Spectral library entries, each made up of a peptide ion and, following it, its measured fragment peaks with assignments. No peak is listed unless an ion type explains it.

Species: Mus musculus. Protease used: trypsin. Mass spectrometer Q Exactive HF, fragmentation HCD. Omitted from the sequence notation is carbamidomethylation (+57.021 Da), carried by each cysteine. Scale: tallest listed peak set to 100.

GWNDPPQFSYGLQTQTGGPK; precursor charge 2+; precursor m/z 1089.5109
216.113 10.2 a2
226.118 32.1 int(PQ)
244.106 38.0 b2
301.129 11.2 int(WN)
301.183 11.8 y3
323.168 15.6 int(PPQ)
358.209 13.4 y4
459.254 15.0 y5
553.208 12.1 b5-NH3
688.357 37.3 y7
816.412 15.4 y8
853.428 100.0 y16²⁺
942.423 12.8 b8
986.516 56.9 y10
1149.583 15.4 y11
1236.611 52.1 y12
1383.680 33.6 y13
1608.774 36.1 y15
1705.859 17.8 y16
Confidence: confident, 99%

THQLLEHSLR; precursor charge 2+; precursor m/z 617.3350
158.092 7.7 y1-NH3
175.119 82.3 y1
239.113 100.0 b2
367.169 11.1 b3
512.290 20.9 y4
566.814 6.3 y9²⁺
641.340 6.1 y5
754.420 9.3 y6
867.498 33.7 y7
977.538 6.6 y8-H2O
978.526 20.3 y8-NH3
995.562 51.7 y8
Confidence: confident, 99%